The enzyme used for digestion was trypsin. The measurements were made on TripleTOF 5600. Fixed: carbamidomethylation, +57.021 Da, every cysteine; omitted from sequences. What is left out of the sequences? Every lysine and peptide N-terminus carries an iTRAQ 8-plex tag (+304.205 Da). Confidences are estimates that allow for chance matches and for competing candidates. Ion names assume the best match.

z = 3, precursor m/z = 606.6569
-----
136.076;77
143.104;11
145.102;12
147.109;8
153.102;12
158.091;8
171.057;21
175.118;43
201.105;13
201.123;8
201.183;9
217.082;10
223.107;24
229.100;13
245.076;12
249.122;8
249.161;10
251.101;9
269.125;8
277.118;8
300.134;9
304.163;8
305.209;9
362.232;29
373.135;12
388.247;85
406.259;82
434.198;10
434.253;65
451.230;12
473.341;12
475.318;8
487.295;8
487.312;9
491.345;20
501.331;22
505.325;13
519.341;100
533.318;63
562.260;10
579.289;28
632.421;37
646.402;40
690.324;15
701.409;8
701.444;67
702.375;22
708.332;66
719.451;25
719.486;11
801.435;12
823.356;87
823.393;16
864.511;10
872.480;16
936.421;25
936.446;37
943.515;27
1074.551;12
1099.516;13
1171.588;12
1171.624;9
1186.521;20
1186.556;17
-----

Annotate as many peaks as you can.
- y(1) +R, 175.118
- y(2) +E, 304.163
- y(3) +F, 451.230
- y(4) +Q, 579.289
- y(5) +E, 708.332
- y(6) +D, 823.356
- y(7) +I, 936.446
- y(8) +Y, 1099.516
- y(9) +S, 1186.521
- b(1) +T, 406.259
- b(2) +I, 519.341
- b(3) +I, 632.421
- b(4) +S, 719.451
- y(1)-NH3, 158.091
- y(3)-NH3, 434.198
- y(4)-NH3, 562.260
- y(5)-H2O, 690.324
- b(2)-H2O, 501.331
- b(4)-H2O, 701.444
- b(5)-H2O, 864.511
- a(2), 491.345
- int. IS, 201.123
- int. DE-CO, 217.082
- int. SY-CO, 223.107
- int. DE, 245.076
- int. FE-CO, 249.122
- int. SY, 251.101
- int. FE, 277.118
- int. DEQ, 373.135
- imm Y, 136.076

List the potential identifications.
TIISYIDEQFER
Est. probability: 99%

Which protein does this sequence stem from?
Septin-2 (Septin2, P42208), residues 117 to 128.

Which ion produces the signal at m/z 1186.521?
What appears at m/z 1186.521 is y(9), namely the last 9 residues (SYIDEQFER), charge 1+.

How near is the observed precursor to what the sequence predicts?
Using the theoretical m/z of 606.6577, one obtains an error of -1.4 ppm.

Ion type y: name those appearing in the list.
y1, y2, y3, y4, y5, y6, y7, y8 and y9.